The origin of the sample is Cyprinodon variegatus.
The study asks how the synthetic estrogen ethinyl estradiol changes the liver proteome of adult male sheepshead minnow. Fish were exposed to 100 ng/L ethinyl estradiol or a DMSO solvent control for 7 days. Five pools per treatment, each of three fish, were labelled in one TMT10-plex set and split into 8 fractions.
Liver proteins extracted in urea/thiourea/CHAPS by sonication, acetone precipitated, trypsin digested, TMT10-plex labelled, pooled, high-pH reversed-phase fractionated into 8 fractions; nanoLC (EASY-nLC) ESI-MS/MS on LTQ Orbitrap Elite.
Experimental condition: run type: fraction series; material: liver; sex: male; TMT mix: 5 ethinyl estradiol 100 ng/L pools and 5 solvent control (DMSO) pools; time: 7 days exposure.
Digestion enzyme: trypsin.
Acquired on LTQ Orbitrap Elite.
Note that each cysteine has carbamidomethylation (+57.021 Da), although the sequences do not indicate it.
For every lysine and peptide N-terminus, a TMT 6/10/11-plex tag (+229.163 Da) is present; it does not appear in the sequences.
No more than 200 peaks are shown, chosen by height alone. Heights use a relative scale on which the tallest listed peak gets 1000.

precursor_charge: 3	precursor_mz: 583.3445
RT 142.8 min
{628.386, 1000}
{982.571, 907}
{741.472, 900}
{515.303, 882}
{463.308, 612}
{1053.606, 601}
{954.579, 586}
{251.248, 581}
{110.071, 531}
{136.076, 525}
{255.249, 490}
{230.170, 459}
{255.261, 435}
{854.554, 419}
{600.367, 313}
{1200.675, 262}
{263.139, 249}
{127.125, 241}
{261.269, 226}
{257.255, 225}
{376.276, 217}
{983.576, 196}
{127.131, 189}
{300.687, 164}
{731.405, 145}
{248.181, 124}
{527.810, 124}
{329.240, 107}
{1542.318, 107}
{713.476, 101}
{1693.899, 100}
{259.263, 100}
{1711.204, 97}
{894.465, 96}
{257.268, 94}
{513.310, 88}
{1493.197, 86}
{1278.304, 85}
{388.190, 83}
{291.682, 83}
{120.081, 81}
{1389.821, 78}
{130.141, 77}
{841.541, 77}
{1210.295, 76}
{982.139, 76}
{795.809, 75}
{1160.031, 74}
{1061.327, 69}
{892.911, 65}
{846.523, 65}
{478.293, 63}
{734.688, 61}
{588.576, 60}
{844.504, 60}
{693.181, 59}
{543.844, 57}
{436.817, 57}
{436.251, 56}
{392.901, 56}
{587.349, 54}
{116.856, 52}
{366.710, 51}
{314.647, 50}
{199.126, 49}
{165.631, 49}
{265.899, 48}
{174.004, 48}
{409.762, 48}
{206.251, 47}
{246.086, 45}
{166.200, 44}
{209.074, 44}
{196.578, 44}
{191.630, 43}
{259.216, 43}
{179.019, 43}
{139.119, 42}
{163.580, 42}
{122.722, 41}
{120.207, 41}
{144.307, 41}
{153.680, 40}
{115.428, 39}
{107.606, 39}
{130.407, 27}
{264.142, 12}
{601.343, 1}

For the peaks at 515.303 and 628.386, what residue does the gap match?
The two peaks differ by 113.083; this matches leucine or isoleucine (L/I), residue mass 113.084.

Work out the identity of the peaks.
* 110.071 = immonium H
* 127.125 = reporter ion
* 127.131 = reporter ion
* 130.141 = reporter ion
* 136.076 = immonium Y
* 230.170 = cleaved tag
* 291.682 = y3-H2O²⁺
* 300.687 = y3²⁺
* 329.240 = b1
* 376.276 = y1
* 463.308 = y2
* 515.303 = b3
* 600.367 = y3
* 628.386 = b4
* 713.476 = a5
* 731.405 = y4
* 741.472 = b5
* 854.554 = b6
* 894.465 = y5

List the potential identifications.
1. VADLLLYMHSK [99%]

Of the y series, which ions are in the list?
y1, y2, y3, y4 and y5.